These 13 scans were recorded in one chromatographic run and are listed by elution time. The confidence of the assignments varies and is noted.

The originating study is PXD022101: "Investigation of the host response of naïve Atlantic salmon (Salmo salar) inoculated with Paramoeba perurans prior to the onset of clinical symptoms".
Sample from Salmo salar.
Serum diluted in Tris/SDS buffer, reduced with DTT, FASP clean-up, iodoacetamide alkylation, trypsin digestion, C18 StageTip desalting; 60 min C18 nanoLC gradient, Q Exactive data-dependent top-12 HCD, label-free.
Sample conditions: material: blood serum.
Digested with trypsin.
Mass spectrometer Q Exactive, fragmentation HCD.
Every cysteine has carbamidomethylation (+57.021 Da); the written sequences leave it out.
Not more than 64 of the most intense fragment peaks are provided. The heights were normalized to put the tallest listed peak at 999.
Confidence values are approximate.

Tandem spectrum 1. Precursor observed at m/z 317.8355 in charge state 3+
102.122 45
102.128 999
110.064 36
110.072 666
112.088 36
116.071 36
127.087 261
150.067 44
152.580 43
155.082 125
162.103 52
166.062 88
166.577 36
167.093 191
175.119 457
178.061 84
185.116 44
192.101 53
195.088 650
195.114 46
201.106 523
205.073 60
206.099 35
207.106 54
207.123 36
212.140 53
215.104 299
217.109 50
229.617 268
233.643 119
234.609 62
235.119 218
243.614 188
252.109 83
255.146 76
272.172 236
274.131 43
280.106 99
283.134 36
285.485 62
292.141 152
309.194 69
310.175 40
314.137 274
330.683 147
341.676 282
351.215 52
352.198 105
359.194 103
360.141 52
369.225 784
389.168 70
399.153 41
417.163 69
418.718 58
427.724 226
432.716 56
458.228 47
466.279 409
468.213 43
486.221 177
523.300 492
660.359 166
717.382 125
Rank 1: PHGHGPPPR, probability 0.99
Cleavages seen: 8 of 8
Labelled peaks:
mz,ion
110.072,imm. H
112.088,imm. R-17
127.087,internal-GP-28
155.082,internal-GP
167.093,internal-HG-28
175.119,y1
185.116,y3^2+
195.088,internal-HG
195.114,internal-PP
206.099,b4-18^2+
207.123,a2
215.104,b4^2+
217.109,b2-18
233.643,y4^2+
234.609,b5-18^2+
235.119,b2
243.614,b5^2+
252.109,internal-GHG
255.146,y2-17
272.172,y2
274.131,b3-18
283.134,b6-18^2+
285.485,y8^3+
292.141,b3
330.683,y6^2+
351.215,y3-18
352.198,y3-17
359.194,y7^2+
369.225,y3
389.168,internal-HGHG
427.724,y8^2+
458.228,a5
466.279,y4
468.213,b5-18
486.221,b5
523.300,y5
660.359,y6
717.382,y7

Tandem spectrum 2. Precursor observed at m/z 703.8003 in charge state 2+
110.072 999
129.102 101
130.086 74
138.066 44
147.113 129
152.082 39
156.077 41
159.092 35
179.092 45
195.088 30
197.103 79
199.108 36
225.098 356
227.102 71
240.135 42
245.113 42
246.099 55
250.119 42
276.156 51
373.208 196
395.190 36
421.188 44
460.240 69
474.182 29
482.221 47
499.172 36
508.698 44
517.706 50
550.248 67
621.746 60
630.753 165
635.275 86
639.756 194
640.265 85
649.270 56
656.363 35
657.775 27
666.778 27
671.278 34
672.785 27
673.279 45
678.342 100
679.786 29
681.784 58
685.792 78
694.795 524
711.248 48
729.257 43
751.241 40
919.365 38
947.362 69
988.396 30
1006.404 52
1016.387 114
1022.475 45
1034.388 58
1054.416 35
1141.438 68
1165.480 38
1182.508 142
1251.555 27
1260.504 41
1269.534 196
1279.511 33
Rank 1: HSCNTEPVSPEK with a sodium ion in place of a proton (+21.982 Da) (unlocalised), probability 0.90
Labelled peaks:
mz,ion
110.072,imm. H
129.102,y1-18
130.086,y1-17
147.113,y1
197.103,a2
199.108,internal-PE-28
225.098,b2
227.102,internal-PE
276.156,y2
373.208,y3
395.190,y7-18^2+
460.240,y4
474.182,b8^2+
499.172,b4
508.698,b9-18^2+
517.706,b9^2+
621.746,b11-18^2+
630.753,b11^2+
635.275,y11^2+
656.363,y6
694.795,precursor-18^2+
751.241,b6
919.365,a8
947.362,b8
1006.404,a9
1016.387,b9-18
1022.475,y9
1034.388,b9
1165.480,y10-17
1182.508,y10
1260.504,b11
1269.534,y11

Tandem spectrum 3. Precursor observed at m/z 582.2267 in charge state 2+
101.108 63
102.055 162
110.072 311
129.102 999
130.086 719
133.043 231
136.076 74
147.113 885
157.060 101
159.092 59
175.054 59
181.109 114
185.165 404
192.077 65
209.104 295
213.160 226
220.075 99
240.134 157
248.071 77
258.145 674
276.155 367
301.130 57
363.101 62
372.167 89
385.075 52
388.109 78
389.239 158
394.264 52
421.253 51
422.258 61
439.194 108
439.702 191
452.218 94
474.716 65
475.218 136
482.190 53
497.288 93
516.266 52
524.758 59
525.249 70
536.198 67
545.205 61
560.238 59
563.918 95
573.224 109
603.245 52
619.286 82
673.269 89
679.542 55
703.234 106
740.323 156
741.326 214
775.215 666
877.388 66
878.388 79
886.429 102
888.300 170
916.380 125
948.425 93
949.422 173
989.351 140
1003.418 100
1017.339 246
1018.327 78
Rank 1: CSDSTSDLEK with a sodium ion in place of a proton (+21.982 Da) (unlocalised), probability 0.90
Labelled peaks:
mz,ion
101.108,imm. K
102.055,imm. E
129.102,y1-18
130.086,y1-17
133.043,a1
147.113,y1
220.075,a2
248.071,b2
258.145,y2-18
276.155,y2
363.101,b3
389.239,y3
573.224,precursor-18^2+
775.215,b7
888.300,b8
916.380,y8
989.351,a9
1003.418,y9
1017.339,b9

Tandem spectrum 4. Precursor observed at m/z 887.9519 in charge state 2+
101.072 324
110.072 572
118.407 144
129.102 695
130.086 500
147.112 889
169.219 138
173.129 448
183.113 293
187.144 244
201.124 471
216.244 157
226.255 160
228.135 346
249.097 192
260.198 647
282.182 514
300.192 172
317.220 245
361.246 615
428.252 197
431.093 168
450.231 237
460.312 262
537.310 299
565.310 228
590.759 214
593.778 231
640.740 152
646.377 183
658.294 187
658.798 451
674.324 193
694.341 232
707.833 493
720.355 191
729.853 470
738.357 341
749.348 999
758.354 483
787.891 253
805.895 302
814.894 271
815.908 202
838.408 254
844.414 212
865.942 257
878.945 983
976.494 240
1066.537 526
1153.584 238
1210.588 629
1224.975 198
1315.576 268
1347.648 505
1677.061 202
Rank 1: VTVQHGSPATEGEVTLK plus a sodium ion in place of a proton (+21.982 Da), site not determined, probability 0.90
Labelled peaks:
mz,ion
101.072,imm. Q
110.072,imm. H
129.102,y1-18
130.086,y1-17
147.112,y1
173.129,a2
183.113,b2-18
201.124,b2
228.135,internal-VQ
260.198,y2
282.182,b3-18
300.192,b3
361.246,y3
428.252,b4
460.312,y4
537.310,a5
565.310,b5
593.778,b12^2+
646.377,y6
658.294,b13^2+
674.324,y13^2+
707.833,b14^2+
729.853,y14-17^2+
738.357,y14^2+
749.348,b15-18^2+
758.354,b15^2+
787.891,y15^2+
805.895,b16-18^2+
814.894,b16^2+
838.408,y16^2+
878.945,precursor-18^2+
1066.537,y10
1153.584,y11
1210.588,y12
1315.576,b13
1347.648,y13

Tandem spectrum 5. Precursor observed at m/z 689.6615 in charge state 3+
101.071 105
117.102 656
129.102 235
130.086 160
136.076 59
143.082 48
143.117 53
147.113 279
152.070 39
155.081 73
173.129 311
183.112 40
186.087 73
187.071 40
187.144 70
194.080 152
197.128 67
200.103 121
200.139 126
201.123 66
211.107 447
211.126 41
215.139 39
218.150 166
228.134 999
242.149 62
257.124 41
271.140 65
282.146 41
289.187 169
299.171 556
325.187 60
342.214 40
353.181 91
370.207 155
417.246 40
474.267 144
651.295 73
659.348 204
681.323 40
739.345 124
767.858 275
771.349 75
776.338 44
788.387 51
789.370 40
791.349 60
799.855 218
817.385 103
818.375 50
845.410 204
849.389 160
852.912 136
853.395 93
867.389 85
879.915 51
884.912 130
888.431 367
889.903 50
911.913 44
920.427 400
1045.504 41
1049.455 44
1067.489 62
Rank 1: VQAAVGPM[Oxidation]TESLGEGQGQAAK with a sodium ion in place of a proton (+21.982 Da); the site is not settled, probability 0.85; or VQAAVGP[Oxidation]MTESLGEGQGQAAK, carrying a sodium ion in place of a proton (+21.982 Da) at an undetermined site, probability 0.05
Localization is not certain.
Labelled peaks (top candidate):
mz,ion
101.071,imm. Q
129.102,y1-18
130.086,y1-17
143.082,internal-AA
147.113,y1
155.081,internal-GP
186.087,internal-GQ
200.103,internal-QA
200.139,a2
201.123,y2-17
211.107,b2-17
218.150,y2
228.134,b2
242.149,internal-AAV
257.124,internal-GQA
271.140,internal-QAA
282.146,b3-17
289.187,y3
299.171,b3
325.187,internal-AVGP
342.214,a4
353.181,b4-17
370.207,b4
417.246,y4
474.267,y5
659.348,y7
739.345,y15-64^2+
767.858,y16-64^2+
771.349,y15^2+
791.349,y16-17^2+
799.855,y16^2+
849.389,y17^2+
852.912,y18-64^2+
867.389,y9
884.912,y18^2+
888.431,y19-64^2+
911.913,y19-17^2+
920.427,y19^2+

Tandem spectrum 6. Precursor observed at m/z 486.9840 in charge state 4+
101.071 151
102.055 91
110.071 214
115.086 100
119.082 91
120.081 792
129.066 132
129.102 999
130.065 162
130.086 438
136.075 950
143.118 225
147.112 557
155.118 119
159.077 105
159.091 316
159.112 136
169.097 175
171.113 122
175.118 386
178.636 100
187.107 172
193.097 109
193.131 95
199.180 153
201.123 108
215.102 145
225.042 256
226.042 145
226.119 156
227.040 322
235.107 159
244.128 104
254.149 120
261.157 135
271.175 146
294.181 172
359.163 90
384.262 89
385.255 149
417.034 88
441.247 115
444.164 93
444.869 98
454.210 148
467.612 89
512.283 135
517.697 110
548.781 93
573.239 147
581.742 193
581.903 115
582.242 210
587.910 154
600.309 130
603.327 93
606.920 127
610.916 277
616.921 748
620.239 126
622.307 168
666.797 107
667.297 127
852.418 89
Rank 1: KAAINDGINLSGEGLCFK, carrying a calcium ion in place of two protons (+37.947 Da) at an undetermined site, probability 0.40
Labelled peaks:
mz,ion
120.081,imm. F
129.102,y1-18
130.086,y1-17
147.112,y1
254.149,b3-17
271.175,b3
294.181,y2
384.262,b4
454.210,y3
573.239,y10-17^2+
581.742,y10^2+
582.242,y10^2+ 13C
666.797,y12^2+
667.297,y12^2+ 13C

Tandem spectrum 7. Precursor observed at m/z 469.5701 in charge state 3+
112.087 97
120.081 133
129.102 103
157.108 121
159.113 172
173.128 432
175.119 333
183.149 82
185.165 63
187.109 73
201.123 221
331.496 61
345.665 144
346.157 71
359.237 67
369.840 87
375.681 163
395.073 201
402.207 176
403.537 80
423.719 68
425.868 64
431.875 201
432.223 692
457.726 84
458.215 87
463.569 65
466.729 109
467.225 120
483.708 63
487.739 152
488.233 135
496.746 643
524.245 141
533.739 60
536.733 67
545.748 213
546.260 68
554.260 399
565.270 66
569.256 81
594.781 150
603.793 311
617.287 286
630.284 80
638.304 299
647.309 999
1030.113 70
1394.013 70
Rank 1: no reliable match

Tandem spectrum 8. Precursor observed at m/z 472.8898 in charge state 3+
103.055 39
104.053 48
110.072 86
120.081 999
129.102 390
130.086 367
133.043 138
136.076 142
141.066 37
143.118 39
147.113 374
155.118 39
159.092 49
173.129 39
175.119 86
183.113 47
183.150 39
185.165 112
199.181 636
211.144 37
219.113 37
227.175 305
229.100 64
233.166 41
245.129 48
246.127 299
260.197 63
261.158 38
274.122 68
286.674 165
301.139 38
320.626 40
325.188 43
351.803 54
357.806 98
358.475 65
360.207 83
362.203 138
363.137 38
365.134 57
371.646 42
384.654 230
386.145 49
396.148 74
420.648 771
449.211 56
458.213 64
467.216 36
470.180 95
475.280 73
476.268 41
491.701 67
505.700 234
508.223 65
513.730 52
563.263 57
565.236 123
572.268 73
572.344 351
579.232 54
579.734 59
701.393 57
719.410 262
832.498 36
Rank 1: no reliable match

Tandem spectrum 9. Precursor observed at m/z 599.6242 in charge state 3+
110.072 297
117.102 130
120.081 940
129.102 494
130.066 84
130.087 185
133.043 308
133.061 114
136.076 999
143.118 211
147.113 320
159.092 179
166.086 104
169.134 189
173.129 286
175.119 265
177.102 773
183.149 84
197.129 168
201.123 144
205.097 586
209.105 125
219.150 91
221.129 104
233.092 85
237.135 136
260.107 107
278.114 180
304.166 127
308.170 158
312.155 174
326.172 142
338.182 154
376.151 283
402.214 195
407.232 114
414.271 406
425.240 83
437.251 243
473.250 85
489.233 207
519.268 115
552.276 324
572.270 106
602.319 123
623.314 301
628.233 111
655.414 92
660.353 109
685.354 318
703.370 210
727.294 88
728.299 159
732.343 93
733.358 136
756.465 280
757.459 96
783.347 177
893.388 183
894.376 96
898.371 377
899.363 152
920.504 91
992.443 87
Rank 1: LPYDITPVDCADVYR, probability 0.99
Cleavages seen: 10 of 14
Labelled peaks:
mz,ion
133.043,imm. C(cam)
136.076,imm. Y
175.119,y1
183.149,a2
312.155,internal-PVD
338.182,y2
376.151,internal-PYD
437.251,y3
489.233,b4
552.276,y4
602.319,b5
623.314,y5
685.354,b6-18
703.370,b6
783.347,y6
898.371,y7

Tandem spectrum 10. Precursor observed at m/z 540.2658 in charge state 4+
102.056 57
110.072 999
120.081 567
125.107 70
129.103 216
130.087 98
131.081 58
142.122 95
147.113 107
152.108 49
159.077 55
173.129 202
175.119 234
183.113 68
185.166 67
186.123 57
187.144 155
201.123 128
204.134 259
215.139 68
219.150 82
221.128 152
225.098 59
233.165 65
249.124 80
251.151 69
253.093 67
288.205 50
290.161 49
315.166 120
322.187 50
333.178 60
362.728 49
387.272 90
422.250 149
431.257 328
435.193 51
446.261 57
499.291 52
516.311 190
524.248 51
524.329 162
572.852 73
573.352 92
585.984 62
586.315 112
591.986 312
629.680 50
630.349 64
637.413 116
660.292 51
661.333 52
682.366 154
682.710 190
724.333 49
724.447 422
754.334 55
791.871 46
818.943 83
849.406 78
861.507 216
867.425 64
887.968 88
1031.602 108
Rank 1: LTFVDTPTIYEHGSIIEGK and a potassium ion in place of a proton (+37.956 Da), position not fixed by the fragments, probability 0.40
Labelled peaks:
mz,ion
102.056,imm. E
110.072,imm. H
120.081,imm. F
129.103,y1-18
130.087,y1-17
147.113,y1
186.123,y2-18
187.144,a2
204.134,y2
215.139,b2
315.166,y3-18
333.178,y3
446.261,y4
791.871,y14^2+

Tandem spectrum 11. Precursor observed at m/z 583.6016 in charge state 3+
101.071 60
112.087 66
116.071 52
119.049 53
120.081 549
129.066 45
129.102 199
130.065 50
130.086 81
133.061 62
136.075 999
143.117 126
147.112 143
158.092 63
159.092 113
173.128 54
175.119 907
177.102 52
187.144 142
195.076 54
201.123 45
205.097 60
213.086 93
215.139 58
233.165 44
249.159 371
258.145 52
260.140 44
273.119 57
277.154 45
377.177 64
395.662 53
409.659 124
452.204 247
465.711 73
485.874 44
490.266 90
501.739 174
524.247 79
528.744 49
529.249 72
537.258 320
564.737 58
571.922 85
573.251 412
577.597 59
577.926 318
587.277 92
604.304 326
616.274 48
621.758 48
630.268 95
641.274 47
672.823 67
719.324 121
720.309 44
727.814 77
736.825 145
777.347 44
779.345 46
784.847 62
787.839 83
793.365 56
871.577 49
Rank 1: YINNFQIVDNLSDR with a calcium ion in place of two protons (+37.947 Da) (unlocalised), probability 0.40
Labelled peaks:
mz,ion
101.071,imm. Q
112.087,imm. R-17
120.081,imm. F
136.075,imm. Y
158.092,y1-17
173.128,internal-LS-28
175.119,y1
201.123,internal-LS
249.159,a2
273.119,y2-17
277.154,b2
377.177,y3
490.266,y4
529.249,y13^3+
577.597,precursor-18^3+
577.926,precursor-17^3+
587.277,y5-17
604.304,y5
727.814,y12-18^2+
736.825,y12^2+
784.847,y13-17^2+
793.365,y13^2+

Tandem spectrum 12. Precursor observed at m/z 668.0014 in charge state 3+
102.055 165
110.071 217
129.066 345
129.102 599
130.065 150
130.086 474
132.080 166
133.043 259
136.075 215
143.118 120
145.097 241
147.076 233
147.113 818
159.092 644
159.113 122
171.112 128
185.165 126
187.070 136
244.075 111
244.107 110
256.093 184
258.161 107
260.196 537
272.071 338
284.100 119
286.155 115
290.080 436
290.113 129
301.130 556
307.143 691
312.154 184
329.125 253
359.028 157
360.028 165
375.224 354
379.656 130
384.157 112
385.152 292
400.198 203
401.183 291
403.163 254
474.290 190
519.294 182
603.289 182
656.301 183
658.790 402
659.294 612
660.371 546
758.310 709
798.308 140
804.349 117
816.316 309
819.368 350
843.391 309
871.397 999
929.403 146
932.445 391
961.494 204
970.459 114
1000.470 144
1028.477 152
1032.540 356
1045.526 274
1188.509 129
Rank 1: YHVGADDLVADSVWVDIK, probability 0.99
Cleavages seen: 11 of 17
Labelled peaks:
mz,ion
110.071,imm. H
129.066,internal-GA
129.102,y1-18
130.086,y1-17
136.075,imm. Y
143.118,internal-VA-28
147.113,y1
159.092,imm. W
171.112,internal-VA
187.070,internal-AD
258.161,internal-VW-28
260.196,y2
286.155,internal-VW
301.130,b2
375.224,y3
379.656,b7^2+
400.198,b3
401.183,internal-WVD
474.290,y4
660.371,y5
758.310,b7
871.397,b8
961.494,y8
970.459,b9
1032.540,y9

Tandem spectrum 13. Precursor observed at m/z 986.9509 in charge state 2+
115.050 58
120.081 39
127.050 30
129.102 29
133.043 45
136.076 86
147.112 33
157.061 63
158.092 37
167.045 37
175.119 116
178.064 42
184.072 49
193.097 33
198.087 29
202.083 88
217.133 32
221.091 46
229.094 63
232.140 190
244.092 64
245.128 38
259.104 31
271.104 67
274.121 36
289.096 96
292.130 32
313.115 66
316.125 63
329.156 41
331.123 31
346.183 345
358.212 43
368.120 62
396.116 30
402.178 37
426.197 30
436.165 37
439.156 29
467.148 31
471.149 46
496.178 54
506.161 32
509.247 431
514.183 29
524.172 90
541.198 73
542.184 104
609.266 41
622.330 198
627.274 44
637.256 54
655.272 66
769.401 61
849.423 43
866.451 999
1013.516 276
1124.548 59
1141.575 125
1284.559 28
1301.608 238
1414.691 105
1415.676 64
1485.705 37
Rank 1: GGNSN[Deamidated]GALCQFPFLYNGR, probability 0.95
Cleavages seen: 14 of 17
Labelled peaks:
mz,ion
115.050,b2
120.081,imm. F
133.043,imm. C(cam)
136.076,imm. Y
158.092,y1-17
175.119,y1
184.072,internal-NS-18
202.083,internal-NS
217.133,internal-FP-28
229.094,b3
232.140,y2
244.092,internal-N[Deamidated]GA
245.128,internal-FP
259.104,internal-GNS
274.121,internal-LC
289.096,internal-CQ
316.125,b4
329.156,y3-17
331.123,internal-SN[Deamidated]GA
346.183,y3
358.212,internal-PFL
402.178,internal-LCQ
436.165,internal-CQF
471.149,b6-17
509.247,y4
541.198,b7-18
542.184,b7-17
622.330,y5
655.272,b8-17
769.401,y6
849.423,y7-17
866.451,y7
1013.516,y8
1124.548,y9-17
1141.575,y9
1301.608,y10
1414.691,y11